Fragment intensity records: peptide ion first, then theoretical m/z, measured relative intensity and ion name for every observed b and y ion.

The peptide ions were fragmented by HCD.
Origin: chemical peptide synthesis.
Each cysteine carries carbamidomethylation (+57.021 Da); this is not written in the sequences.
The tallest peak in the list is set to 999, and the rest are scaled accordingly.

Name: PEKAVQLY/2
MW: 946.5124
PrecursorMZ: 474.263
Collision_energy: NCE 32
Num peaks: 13
182.081 999 y1
227.103 220 b2
295.165 410 y2
327.184 120 b6++
355.198 210 b3
361.216 559 y6++
383.727 140 b7++
426.235 260 b4
525.303 250 b5
653.362 649 b6
721.424 140 y6
766.446 190 b7
850.467 140 y7

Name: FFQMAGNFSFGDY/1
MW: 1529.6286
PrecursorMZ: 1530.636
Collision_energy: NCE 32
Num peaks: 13
182.081 120 y1
295.144 310 b2
297.108 130 y2
354.130 110 y3
423.203 999 b3
501.198 230 y4
554.243 270 b4
588.230 110 y5
625.280 180 b5
682.302 110 b6
735.298 100 y6
796.345 210 b7
943.413 250 b8

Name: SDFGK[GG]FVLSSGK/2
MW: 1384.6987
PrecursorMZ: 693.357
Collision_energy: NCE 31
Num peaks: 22
147.113 110 y1
203.066 200 b2
204.134 200 y2
291.166 310 y3
350.135 80 b3
378.198 659 y4
407.156 70 b4
490.282 170 y8++
491.282 619 y5
518.793 150 y9++
590.351 390 y6
592.327 699 y10++
649.294 180 b5
649.841 50 y11++
737.419 999 y7
796.362 100 b6
895.431 140 b7
979.557 270 y8
1008.515 100 b8
1036.579 569 y9
1095.547 40 b9
1183.647 100 y10

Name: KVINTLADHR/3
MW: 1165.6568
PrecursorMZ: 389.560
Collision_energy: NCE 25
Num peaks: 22
156.593 100 y2++
175.119 120 y1
214.106 50 y3++
228.171 10 b2
249.625 180 y4++
278.676 20 b5++
306.167 90 y5++
312.178 879 y2
341.255 50 b3
356.690 50 y6++
413.712 80 y7++
427.205 280 y3
455.298 70 b4
470.254 170 y8++
498.242 999 y4
519.788 90 y9++
556.345 390 b5
611.326 200 y5
669.429 80 b6
712.374 60 y6
826.417 80 y7
855.493 10 b8

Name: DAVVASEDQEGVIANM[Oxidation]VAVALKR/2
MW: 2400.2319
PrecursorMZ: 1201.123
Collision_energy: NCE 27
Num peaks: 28
175.119 549 y1
187.071 210 b2
286.140 999 b3
303.214 240 y2
385.208 649 b4
416.298 380 y3
456.245 509 b5
487.335 819 y4
543.277 250 b6
586.404 330 y5
657.441 340 y6
787.347 300 b8
807.953 230 y15++
915.405 340 b9
973.504 400 y18++
1009.023 450 y19++
1017.587 519 y9
1044.448 420 b10
1058.557 190 y20++
1088.625 989 y10
1101.469 340 b11
1143.610 320 y22++
1313.622 300 b13
1357.798 799 y13
1486.841 320 y14
1614.900 490 y15
1729.927 250 y16
1858.969 190 y17